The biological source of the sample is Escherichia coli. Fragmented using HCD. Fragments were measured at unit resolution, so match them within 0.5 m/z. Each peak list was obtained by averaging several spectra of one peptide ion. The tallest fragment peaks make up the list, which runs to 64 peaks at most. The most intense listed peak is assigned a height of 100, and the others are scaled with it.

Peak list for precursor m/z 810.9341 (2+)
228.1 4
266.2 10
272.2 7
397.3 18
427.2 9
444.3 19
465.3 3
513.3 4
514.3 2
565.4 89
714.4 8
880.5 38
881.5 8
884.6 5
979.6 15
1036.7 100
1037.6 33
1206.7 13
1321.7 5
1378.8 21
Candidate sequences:
1. IEGDGIGVDVTPAML(+6)K [confident]
Formula: C64[13C]6H119N17O24S; Matched intensity: 92%; Backbone bonds with an ion: 9 of 15; Source protein: Isocitrate dehydrogenase [NADP] (icd, P08200); Order taken from the database: I1-E2, G5-I6, D9-T11, P12-A13, L15-K16
Matched peaks:
y2	266.2
y3	397.3
y5	565.4
y8	880.5
y9	979.6
y10	1036.7
y12	1206.7
y13	1321.7
y14	1378.8
a3	272.2
a5	444.3
y8+i	881.5
y10+i	1037.6